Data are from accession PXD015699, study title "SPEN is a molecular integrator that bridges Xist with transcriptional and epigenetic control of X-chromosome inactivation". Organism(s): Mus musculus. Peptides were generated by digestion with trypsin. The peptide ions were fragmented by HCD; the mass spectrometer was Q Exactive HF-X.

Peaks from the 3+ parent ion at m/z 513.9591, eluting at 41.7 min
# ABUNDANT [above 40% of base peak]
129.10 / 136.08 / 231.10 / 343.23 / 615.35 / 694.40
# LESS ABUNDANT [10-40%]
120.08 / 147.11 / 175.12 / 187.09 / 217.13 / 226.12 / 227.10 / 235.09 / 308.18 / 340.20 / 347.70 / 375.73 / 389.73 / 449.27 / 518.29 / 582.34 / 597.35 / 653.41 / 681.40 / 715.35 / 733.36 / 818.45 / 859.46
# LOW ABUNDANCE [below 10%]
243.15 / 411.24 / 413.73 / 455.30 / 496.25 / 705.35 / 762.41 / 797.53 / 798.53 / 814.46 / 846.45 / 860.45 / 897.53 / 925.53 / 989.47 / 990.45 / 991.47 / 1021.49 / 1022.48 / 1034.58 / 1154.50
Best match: AKRPEVPFPEITR
ID confidence: firm, 99%
Formula: C70H114N20O19; Precursor mass error: -0.9 ppm; Intensity explained: 32%; Protein: High mobility group protein 20A (Hmg20a, Q9DC33); Protein positions: 122-134; Neutral mass: 1538.855 Da; Order not shown by the fragments: A1-E5, E10-T12
Fragment annotation: 120.08 [immonium F]; 175.12 [y1]; 308.18 [y5^2]; 389.73 [b7^2]; 518.29 [y4]; 582.34 [b5]; 615.35 [y5]; 653.41 [a6]; 681.40 [b6]; 762.41 [y6]; 859.46 [y7]; 897.53 [a8]; 925.53 [b8]